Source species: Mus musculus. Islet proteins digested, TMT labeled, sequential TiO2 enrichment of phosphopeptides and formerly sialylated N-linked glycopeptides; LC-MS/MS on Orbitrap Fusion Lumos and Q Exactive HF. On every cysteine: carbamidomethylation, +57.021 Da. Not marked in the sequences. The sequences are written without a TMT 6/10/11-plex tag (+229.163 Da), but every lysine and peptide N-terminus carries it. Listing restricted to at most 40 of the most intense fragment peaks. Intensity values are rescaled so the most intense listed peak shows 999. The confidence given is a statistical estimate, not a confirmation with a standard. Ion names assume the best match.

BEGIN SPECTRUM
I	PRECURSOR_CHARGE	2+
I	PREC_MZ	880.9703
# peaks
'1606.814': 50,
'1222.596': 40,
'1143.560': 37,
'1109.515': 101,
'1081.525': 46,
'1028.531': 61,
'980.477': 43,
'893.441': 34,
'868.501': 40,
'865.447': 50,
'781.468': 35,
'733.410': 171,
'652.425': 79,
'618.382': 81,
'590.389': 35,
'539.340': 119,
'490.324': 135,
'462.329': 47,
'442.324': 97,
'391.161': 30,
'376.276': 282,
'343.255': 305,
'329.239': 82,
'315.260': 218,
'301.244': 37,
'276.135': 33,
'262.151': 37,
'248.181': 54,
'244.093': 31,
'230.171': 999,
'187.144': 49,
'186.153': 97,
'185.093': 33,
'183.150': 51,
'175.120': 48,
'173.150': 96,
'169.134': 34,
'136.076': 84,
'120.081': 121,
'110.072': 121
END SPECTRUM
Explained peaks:
mz,ion
120.081,immonium F
136.076,immonium Y
230.171,whole tag
244.093,int. QN[Deamidated]
276.135,int. FQ
315.260,a1+
343.255,b1+
376.276,y1+
391.161,int. FQN[Deamidated]
462.329,a2+
490.324,b2+
539.340,y2+
590.389,a3+
618.382,b3+
652.425,y3+
733.410,b4+
781.468,y4+
865.447,a5+
868.501,y5+
893.441,b5+
980.477,b6+
1028.531,y6+
1081.525,a7+
1109.515,b7+
1143.560,y7+
1222.596,b8+
ID: LFQN[Deamidated]CSELYK (confident, 99%)
Modified residues: deamidation on N4
Chemical formula: C74[13C]8H127N15[15N]2O23S
Calculated monoisotopic mass: 1759.9221 Da
Precursor mass error: +2.3 ppm
Cleavages seen: 9 of 9
Organism: Mus musculus
Observed mass: 1759.926 Da
Order not shown by the fragments: none